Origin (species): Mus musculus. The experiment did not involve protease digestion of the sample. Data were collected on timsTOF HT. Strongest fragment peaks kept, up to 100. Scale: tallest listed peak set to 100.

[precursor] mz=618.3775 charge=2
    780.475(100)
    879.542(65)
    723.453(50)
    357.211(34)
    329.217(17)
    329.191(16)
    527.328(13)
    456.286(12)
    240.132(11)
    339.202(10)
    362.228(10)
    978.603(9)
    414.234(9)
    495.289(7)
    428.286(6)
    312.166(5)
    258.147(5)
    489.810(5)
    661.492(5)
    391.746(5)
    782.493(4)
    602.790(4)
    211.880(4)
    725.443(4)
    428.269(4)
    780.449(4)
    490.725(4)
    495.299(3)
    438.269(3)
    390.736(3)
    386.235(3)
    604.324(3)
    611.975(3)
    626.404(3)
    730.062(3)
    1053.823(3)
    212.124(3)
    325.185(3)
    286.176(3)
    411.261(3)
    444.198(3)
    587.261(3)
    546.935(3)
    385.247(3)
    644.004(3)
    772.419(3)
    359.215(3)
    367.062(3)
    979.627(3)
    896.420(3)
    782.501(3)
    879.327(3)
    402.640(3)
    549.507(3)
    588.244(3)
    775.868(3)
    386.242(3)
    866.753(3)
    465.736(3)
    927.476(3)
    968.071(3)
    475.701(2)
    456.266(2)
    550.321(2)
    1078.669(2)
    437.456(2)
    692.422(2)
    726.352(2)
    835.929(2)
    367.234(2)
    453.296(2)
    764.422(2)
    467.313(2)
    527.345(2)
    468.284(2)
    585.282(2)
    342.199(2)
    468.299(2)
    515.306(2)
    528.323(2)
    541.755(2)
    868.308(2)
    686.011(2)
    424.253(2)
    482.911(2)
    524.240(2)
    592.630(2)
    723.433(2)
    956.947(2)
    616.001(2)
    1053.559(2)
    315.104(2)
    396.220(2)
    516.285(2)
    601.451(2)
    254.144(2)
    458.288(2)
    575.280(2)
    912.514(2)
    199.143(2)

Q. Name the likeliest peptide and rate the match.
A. ASVVVGPVVVPRG - 0.99

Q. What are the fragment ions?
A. y8 = 780.475, y9 = 879.542, y7 = 723.453, b4 = 357.211, a4 = 329.217, y3 = 329.191, y5 = 527.328, b5 = 456.286, b3-18 = 240.132, b4-18 = 339.202, y7(2+) = 362.228, y10 = 978.603, b6-18 = 495.289, a5 = 428.286, y3-17 = 312.166, b3 = 258.147, y10(2+) = 489.810, y4 = 428.269, b5-18 = 438.269, y8(2+) = 390.736, y6 = 626.404, int. SVV = 286.176, int. SVVV = 385.247, int. VV = 199.143

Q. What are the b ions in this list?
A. b3, b4 and b5.